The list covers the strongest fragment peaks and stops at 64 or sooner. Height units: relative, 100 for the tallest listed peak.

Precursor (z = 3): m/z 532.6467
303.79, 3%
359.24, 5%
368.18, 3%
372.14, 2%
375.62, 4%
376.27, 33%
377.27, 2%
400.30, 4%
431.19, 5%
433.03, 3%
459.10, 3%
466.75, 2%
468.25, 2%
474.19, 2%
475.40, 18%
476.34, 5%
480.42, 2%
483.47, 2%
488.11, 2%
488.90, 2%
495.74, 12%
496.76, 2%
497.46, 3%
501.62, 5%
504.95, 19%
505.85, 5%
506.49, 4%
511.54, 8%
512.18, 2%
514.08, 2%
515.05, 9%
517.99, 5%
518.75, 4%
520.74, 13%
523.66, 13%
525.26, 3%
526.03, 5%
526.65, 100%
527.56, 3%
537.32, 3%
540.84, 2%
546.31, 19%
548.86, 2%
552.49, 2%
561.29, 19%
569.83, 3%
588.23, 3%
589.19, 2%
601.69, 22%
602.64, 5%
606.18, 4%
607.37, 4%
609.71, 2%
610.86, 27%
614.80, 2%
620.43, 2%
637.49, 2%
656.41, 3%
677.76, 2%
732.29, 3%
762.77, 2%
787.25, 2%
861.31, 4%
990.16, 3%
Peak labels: 376.27 y1; 504.95 y2; 606.18 y3; 368.18 y4++; 732.29 b4; 861.31 b5; 431.19 b5++; 495.74 b6++; 546.31 b7++; 610.86 b8++; 588.23 y3-H2O; 601.69 b8-H2O++; 526.65 p-H2O+++; 377.27 y1 isotope; 505.85 y2 isotope
Putative peptide: [+229.1629]-YLLLEETEK[+229.1629]
Assignment confidence: high, 99%
Calculated mass: 1594.9224 Da
Error: -2.6 ppm
Matched intensity: 57%
Bonds covered: 5 of 8
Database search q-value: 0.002
Neutral mass: 1594.918 Da
Residues whose order the peaks leave open: Y1-L4

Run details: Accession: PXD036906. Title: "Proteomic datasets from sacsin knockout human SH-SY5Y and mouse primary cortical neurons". In terms of species, the sample is from Mus musculus. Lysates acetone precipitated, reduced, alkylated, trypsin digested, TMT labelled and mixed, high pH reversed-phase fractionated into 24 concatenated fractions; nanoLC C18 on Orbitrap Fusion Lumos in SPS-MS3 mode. Proteins were digested with trypsin. Fragmentation: CID. Fragment tolerance: 0.5 m/z.